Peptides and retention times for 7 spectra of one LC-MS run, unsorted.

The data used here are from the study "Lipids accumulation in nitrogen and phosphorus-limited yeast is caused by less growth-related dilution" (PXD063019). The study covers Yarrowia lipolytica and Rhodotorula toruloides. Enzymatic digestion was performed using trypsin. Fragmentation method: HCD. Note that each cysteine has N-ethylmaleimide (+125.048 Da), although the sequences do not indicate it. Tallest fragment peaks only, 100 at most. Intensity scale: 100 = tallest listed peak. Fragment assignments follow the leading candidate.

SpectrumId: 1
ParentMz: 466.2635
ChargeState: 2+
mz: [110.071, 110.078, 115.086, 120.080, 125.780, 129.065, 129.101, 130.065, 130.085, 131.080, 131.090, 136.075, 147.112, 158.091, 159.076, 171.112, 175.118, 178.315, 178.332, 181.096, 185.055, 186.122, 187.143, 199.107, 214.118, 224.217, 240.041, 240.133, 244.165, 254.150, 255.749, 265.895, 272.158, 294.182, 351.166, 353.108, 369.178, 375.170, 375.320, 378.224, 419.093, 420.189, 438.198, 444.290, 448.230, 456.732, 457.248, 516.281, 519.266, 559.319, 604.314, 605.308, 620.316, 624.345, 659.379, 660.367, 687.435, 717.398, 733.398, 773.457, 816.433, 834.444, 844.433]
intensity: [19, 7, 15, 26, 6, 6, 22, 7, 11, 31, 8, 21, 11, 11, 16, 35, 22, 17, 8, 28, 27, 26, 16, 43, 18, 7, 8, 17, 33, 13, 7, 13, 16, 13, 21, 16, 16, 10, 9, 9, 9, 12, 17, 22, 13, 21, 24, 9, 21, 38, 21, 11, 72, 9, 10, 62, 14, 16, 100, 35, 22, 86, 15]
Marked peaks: 131.080 -> a2; 158.091 -> y1-17; 159.076 -> b2; 175.118 -> y1; 244.165 -> a3; 254.150 -> b3-18; 272.158 -> b3; 378.224 -> y7-18^2; 444.290 -> y4; 559.319 -> y5; 660.367 -> y6; 773.457 -> y7
Peptide call: SALTDVVAR, almost certain, 98%
Likely co-fragmented peptide: PTLTASWR [z=2] - 199.107 -> b2; 448.230 -> y3; 519.266 -> y4; 620.316 -> y5; 733.398 -> y6; 834.444 -> y7
Elution time: 43.7 minutes

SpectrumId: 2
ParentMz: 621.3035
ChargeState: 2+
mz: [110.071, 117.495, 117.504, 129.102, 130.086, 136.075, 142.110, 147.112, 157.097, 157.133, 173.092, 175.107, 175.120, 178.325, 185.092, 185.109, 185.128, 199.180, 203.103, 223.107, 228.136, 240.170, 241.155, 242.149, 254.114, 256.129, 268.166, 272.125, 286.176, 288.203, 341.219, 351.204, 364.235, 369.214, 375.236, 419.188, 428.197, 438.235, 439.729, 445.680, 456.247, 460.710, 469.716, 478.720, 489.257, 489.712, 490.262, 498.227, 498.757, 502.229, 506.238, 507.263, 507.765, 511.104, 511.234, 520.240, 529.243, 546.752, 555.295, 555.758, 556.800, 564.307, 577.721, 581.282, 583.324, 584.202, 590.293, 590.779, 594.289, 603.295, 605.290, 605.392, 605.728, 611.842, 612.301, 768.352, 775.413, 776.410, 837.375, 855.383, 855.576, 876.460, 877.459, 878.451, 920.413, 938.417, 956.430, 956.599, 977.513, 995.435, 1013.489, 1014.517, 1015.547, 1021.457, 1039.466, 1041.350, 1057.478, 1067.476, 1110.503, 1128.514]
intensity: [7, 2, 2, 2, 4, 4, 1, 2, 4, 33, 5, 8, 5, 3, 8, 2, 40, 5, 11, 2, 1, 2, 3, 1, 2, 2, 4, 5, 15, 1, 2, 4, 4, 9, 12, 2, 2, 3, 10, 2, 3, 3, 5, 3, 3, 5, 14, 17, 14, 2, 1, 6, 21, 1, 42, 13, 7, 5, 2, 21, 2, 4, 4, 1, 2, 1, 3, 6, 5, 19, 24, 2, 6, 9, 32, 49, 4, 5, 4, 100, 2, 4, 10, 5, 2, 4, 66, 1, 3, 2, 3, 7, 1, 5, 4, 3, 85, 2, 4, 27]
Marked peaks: 136.075 -> imm(Y); 157.133 -> a2; 173.092 -> int(AT); 175.107 -> int(TT-28); 175.120 -> y1; 185.092 -> int(TT-18); 185.128 -> b2; 203.103 -> int(TT); 268.166 -> b3-18; 286.176 -> b3; 288.203 -> y2; 369.214 -> b4-18; 375.236 -> y3; 419.188 -> y7-18^2; 428.197 -> y7^2; 456.247 -> b5-18; 469.716 -> y8-18^2; 478.720 -> y8^2; 490.262 -> y4; 520.240 -> y9-18^2; 529.243 -> y9^2; 555.758 -> y10-18^2; 605.290 -> y5; 612.301 -> parent-18^2; 768.352 -> y6; 837.375 -> y7-18; 855.383 -> y7; 938.417 -> y8-18; 956.430 -> y8; 1039.466 -> y9-18; 1057.478 -> y9; 1110.503 -> y10-18; 1128.514 -> y10
Peptide call: LATTSYDDSIR, almost certain, 99%
Elution time: 35.3 minutes

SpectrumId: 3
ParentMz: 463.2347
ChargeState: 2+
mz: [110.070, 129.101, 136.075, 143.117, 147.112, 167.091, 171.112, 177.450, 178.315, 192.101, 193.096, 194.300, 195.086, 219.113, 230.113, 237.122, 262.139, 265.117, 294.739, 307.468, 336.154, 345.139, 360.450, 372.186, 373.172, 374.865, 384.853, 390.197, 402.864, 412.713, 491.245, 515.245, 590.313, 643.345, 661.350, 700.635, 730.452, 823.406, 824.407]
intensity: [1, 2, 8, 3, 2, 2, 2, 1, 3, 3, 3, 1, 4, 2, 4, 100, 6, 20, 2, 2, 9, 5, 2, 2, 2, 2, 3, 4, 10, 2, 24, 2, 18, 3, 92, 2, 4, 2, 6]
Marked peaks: 129.101 -> y1-18; 136.075 -> imm(Y); 143.117 -> int(AV-28); 147.112 -> y1; 171.112 -> int(AV); 230.113 -> int(TQ); 237.122 -> a2; 262.139 -> y2; 265.117 -> b2; 336.154 -> b3; 345.139 -> int(TQD); 372.186 -> y3-18; 373.172 -> y3-17; 390.197 -> y3; 412.713 -> y7^2; 491.245 -> y4; 590.313 -> y5; 643.345 -> y6-18; 661.350 -> y6; 824.407 -> y7
Peptide call: TYAVTQDK, almost certain, 99%
Elution time: 18.3 minutes

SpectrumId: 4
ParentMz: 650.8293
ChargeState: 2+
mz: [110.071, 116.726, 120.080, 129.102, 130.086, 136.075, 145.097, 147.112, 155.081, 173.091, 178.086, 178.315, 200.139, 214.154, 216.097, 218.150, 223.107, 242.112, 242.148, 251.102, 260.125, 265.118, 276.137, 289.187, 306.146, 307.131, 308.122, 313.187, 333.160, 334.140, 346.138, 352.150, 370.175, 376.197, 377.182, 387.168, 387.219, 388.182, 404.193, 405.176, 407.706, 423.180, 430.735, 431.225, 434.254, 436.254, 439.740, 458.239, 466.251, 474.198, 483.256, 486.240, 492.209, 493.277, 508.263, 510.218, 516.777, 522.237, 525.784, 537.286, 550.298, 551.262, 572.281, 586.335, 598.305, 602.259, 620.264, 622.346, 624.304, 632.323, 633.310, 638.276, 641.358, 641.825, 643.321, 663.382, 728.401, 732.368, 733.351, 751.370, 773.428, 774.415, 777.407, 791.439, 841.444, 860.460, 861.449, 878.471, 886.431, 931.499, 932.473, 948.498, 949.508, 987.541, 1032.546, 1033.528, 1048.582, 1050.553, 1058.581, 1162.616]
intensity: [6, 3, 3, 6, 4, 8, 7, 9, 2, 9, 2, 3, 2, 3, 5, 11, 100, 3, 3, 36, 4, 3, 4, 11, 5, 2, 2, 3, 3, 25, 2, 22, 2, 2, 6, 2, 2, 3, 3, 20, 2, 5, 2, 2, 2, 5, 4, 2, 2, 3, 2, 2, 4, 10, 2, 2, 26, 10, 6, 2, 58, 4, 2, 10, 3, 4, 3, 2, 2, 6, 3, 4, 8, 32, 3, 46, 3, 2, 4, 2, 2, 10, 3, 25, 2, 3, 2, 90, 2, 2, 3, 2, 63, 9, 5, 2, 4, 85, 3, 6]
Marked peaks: 120.080 -> imm(F); 129.102 -> y1-18; 130.086 -> y1-17; 136.075 -> imm(Y); 145.097 -> int(TA-28); 147.112 -> y1; 155.081 -> int(TA-18); 173.091 -> int(TA); 200.139 -> y2-18; 214.154 -> int(QL-28); 216.097 -> int(SQ); 218.150 -> y2; 223.107 -> a2; 242.112 -> int(TAS-18); 242.148 -> int(QL); 251.102 -> b2; 260.125 -> int(TAS); 265.118 -> int(YT); 289.187 -> y3; 334.140 -> b3-18; 352.150 -> b3; 388.182 -> int(TASQ); 405.176 -> b4-18; 430.735 -> y9-18^2; 431.225 -> y9-17^2; 436.254 -> y4; 439.740 -> y9^2; 466.251 -> y10-18^2; 492.209 -> b5-18; 493.277 -> y5; 510.218 -> b5; 516.777 -> y11-18^2; 525.784 -> y11^2; 550.298 -> y6; 598.305 -> y12-18^2; 620.264 -> b6-18; 638.276 -> b6; 641.825 -> parent-18^2; 663.382 -> y7; 733.351 -> b7-18; 774.415 -> y8-17; 791.439 -> y8; 860.460 -> y9-18; 861.449 -> y9-17; 878.471 -> y9; 931.499 -> y10-18; 949.508 -> y10; 1032.546 -> y11-18; 1033.528 -> y11-17; 1050.553 -> y11
Peptide call: SYTASQLGGFAAK, almost certain, 99%
Elution time: 46.4 minutes

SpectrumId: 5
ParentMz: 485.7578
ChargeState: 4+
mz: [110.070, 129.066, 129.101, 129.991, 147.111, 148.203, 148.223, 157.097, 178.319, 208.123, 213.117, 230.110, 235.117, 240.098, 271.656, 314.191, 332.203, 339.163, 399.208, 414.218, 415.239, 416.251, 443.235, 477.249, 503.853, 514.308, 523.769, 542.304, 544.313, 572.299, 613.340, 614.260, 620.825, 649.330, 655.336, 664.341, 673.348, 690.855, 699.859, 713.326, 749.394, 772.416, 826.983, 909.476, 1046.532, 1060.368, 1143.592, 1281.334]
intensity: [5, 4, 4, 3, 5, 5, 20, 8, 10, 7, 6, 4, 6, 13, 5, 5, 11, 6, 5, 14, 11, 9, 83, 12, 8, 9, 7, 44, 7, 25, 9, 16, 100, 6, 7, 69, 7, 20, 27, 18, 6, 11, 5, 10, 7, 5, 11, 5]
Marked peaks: 110.070 -> imm(H); 129.101 -> y1-18; 147.111 -> y1; 213.117 -> b4-18^2; 235.117 -> int(PH); 271.656 -> b5^2; 414.218 -> y11^3; 415.239 -> a4; 416.251 -> y4; 443.235 -> b4; 514.308 -> a5; 523.769 -> y9^2; 542.304 -> b5; 544.313 -> y5; 572.299 -> y10^2; 613.340 -> b6; 620.825 -> y11^2; 655.336 -> y6-18; 664.341 -> y12^2; 673.348 -> y6; 690.855 -> y13-18^2; 699.859 -> y13^2; 749.394 -> y14^2; 772.416 -> y7; 909.476 -> y8; 1046.532 -> y9; 1143.592 -> y10
Peptide call: RGTQVASPPHHVEQPTAK, almost certain, 99%
Elution time: 18.0 minutes

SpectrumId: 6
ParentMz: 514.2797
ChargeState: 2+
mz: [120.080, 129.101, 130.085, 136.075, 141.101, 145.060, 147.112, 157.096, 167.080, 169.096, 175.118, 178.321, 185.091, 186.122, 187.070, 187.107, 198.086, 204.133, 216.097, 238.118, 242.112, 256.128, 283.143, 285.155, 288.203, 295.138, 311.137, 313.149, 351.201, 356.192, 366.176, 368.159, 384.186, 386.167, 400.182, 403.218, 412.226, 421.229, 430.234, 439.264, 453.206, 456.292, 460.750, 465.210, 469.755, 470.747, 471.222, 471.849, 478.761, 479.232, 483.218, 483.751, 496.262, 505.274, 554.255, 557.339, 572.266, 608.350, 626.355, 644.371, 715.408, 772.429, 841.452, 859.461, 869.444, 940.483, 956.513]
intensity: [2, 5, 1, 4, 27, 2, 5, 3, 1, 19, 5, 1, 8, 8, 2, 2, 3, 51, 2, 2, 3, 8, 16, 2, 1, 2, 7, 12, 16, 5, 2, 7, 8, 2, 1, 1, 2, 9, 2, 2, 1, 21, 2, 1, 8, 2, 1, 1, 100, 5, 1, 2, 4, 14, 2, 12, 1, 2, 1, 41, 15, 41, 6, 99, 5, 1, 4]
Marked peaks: 141.101 -> a2; 145.060 -> int(SG); 157.096 -> int(PS-28); 167.080 -> int(PS-18); 169.096 -> b2; 175.118 -> y1; 185.091 -> int(PS); 198.086 -> int(SGA-18); 216.097 -> int(SGA); 238.118 -> b3-18; 242.112 -> int(PSG); 256.128 -> b3; 285.155 -> a4; 288.203 -> y2; 295.138 -> b4-18; 313.149 -> b4; 356.192 -> a5; 366.176 -> b5-18; 384.186 -> b5; 400.182 -> int(PSGAS); 421.229 -> y9-18^2; 430.234 -> y9^2; 439.264 -> y4-17; 453.206 -> b6-18; 456.292 -> y4; 469.755 -> y10-18^2; 471.222 -> b6; 478.761 -> y10^2; 505.274 -> parent-18^2; 554.255 -> b7-18; 557.339 -> y5; 572.266 -> b7; 626.355 -> y6-18; 644.371 -> y6; 715.408 -> y7; 772.429 -> y8; 841.452 -> y9-18; 859.461 -> y9; 956.513 -> y10
Peptide call: APSGASTPALR, almost certain, 99%
Elution time: 26.4 minutes

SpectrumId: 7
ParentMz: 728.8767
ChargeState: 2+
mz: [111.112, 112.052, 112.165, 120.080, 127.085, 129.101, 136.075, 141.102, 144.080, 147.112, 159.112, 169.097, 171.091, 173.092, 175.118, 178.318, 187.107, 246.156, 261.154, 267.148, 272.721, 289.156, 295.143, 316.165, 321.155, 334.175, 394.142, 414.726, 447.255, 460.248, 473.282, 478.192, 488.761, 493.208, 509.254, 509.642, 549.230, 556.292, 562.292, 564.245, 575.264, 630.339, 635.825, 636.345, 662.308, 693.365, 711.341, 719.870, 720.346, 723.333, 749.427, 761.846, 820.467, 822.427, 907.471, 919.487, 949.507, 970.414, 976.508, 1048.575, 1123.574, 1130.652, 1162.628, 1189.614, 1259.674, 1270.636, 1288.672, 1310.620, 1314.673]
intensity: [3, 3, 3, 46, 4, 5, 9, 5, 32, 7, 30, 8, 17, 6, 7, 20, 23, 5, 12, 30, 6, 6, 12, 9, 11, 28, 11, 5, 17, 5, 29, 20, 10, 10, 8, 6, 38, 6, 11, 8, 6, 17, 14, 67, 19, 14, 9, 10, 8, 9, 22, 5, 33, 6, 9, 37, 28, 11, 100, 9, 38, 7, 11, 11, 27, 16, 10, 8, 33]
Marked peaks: 120.080 -> imm(F); 129.101 -> y1-18; 147.112 -> y1; 159.112 -> a2; 169.097 -> b2-18; 187.107 -> b2; 261.154 -> y2; 316.165 -> b3-18; 334.175 -> b3; 447.255 -> y4; 460.248 -> y8^2; 488.761 -> y9^2; 562.292 -> y10^2; 635.825 -> y11^2; 719.870 -> parent-18^2; 822.427 -> y7; 919.487 -> y8; 976.508 -> y9; 1123.574 -> y10; 1270.636 -> y11; 1310.620 -> b12
Peptide call: SVFFGPDFISVNK, almost certain, 99%
Elution time: 81.9 minutes